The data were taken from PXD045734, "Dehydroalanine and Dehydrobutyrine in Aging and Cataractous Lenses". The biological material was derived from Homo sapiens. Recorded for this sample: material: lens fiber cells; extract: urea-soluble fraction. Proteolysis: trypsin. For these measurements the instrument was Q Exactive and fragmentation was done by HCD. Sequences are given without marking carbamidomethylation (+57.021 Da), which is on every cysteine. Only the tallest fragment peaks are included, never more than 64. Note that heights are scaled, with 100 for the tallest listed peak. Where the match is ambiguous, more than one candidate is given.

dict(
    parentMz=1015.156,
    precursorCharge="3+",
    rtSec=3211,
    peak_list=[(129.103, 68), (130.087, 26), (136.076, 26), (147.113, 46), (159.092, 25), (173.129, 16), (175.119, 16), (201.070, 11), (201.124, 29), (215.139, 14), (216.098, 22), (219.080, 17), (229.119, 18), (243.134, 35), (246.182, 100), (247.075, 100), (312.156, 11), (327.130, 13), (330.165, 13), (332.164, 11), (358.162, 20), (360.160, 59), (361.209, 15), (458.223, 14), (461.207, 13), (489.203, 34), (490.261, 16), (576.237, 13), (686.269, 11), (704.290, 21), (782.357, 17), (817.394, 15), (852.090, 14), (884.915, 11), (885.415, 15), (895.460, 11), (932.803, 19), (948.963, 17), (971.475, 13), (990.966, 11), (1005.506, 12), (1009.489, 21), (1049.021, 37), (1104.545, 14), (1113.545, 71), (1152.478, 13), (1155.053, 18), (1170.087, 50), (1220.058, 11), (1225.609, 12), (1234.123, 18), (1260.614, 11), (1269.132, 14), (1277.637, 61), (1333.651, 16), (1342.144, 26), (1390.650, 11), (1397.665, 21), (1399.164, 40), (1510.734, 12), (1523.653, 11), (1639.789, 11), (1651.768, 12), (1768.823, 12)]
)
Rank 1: MDLESQIESLKEELGSLSRN(deam)YEEDVK at M+1
Conf.: fairly high
Modifications: deamidation on N20; Calculated mass: 3041.4387 Da; Intensity explained: 83%; Backbone bonds with an ion: 17 of 25; Protein: Phakinin (BFSP2, Q13515); Residues: 221-246; Order not fixed by the main ion series: M1-D2, G15-N20, Y21-E23
Ions assigned:
* 247.075 = b2
* 246.182 = y2
* 1113.545 = y19++
* 129.103 = y1-H2O
* 1277.637 = y22++
* 360.160 = b3
* 1170.087 = y20++
* 147.113 = y1
* 1399.164 = b24++
* 1049.021 = y18++
* 243.134 = LE internal
* 489.203 = b4
* 201.124 = SL internal
* 136.076 = imm Y
* 1342.144 = y23++
* 130.087 = y1-NH3
* 216.098 = SQ internal
* 1397.665 = y12
* 704.290 = b6
* 358.162 = DLE internal
* 932.803 = y24+++
* 229.119 = DL internal
* 1234.123 = y21++
* 948.963 = y16++
* 782.357 = y6
* 219.080 = a2
* 173.129 = SL-CO internal
* 1333.651 = y23-NH3++
* 361.209 = y3
* 885.415 = y15++ isotope
* 215.139 = LE-CO internal
* 458.223 = LESQ internal
* 1104.545 = y19-H2O++
* 1269.132 = y22-NH3++
* 576.237 = b5
* 461.207 = a4
* 330.165 = LES internal
* 1768.823 = y15
* 1225.609 = y21-NH3++
* 1005.506 = y17++
* 1510.734 = y13
* 332.164 = a3
* 1390.650 = b24-NH3++
* 1639.789 = y14
* 884.915 = y15++
* 312.156 = LES-H2O internal